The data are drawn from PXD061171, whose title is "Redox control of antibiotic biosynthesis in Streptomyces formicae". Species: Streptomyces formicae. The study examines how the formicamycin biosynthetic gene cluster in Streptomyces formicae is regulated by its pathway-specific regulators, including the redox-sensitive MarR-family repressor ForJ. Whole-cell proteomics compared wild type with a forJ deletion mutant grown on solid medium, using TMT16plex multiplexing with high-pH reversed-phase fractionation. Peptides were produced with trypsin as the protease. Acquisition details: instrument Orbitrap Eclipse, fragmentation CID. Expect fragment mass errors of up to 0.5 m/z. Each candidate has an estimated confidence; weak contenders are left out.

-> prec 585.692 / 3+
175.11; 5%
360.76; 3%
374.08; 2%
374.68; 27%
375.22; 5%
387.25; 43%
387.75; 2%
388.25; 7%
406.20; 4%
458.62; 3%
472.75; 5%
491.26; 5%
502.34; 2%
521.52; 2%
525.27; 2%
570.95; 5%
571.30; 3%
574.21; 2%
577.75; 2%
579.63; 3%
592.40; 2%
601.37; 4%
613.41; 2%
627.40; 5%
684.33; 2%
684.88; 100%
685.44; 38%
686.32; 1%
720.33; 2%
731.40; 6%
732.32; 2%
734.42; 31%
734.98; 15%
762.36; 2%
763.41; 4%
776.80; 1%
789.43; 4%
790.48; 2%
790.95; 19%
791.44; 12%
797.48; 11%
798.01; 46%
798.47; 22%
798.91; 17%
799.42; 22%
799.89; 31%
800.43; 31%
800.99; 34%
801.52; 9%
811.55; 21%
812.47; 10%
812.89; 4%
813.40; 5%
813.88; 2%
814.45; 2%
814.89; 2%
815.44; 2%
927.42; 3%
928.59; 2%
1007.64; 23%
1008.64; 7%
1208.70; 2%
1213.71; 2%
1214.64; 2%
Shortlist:
- [TMTpro]-WTRPVPLVDVLR - confident, 99%
Modifications: a TMTpro tag on the N-terminus
Molecular formula: C76[13C]7H136N20[15N]2O19
Calculated mass: 1754.0528 Da
Share of listed intensity explained: 46%
Observed mass: 1754.054 Da
Peaks accounted for: y1 = 175.11; y3 = 387.25; y5 = 601.37; y7 = 811.55; y7(2+) = 406.20; y9 = 1007.64; b1 = 491.26; b2 = 592.40; b3(2+) = 374.68; b5(2+) = 472.75; b8(2+) = 627.40; b9(2+) = 684.88; b10(2+) = 734.42; b11(2+) = 790.95; b3-17 = 731.40; b3-17 13C = 732.32; y7 13C = 812.47; y9 13C = 1008.64